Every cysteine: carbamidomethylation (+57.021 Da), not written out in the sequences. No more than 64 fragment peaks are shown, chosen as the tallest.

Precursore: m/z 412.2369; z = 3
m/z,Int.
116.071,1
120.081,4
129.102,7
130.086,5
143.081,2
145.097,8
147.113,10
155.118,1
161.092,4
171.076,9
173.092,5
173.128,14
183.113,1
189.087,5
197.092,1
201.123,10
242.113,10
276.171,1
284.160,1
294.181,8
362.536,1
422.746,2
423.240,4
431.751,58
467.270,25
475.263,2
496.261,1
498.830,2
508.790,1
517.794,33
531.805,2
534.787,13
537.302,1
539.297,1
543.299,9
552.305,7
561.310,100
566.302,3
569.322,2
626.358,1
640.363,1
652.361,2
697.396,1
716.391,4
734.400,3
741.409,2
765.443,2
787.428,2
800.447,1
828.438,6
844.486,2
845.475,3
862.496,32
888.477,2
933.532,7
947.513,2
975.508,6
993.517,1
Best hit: ISTAPLRAMFK
Est. probability: 0.99
Modifications: none
Elemental formula: C56H95N15O14S
Precursor error: -1.2 ppm
Intensity explained: 82%
Backbone bonds with an ion: 9 of 10
Observed mass: 1233.689 Da
Stretches of unproven order: A8-M9
Labelled peaks: y10²⁺ at 561.310, y7²⁺ at 431.751, y9²⁺ at 517.794, y7 at 862.496, y8²⁺ at 467.270, a2 at 173.128, y1 at 147.113, b2 at 201.123, int(ST-H2O) at 171.076, int(TA-CO) at 145.097, y2 at 294.181, y8 at 933.532, y10-H2O²⁺ at 552.305, y1-H2O at 129.102, int(ST) at 189.087, y1-NH3 at 130.086, int(TA) at 173.092, int(PLRAMF) at 716.391, y7-NH3²⁺ at 423.240, int(ST-CO) at 161.092, immonium F at 120.081, y7-NH3 at 845.475, y6 at 765.443, int(PLRAM) at 569.322, y5 at 652.361, y2-H2O at 276.171, b3-H2O at 284.160, y9-H2O²⁺ at 508.790, y4 at 496.261, b2-H2O at 183.113

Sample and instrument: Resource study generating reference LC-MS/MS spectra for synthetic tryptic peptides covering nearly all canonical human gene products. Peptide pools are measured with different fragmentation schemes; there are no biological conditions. Dissociation method: HCD. No biological sample was used; the peptides were synthesised.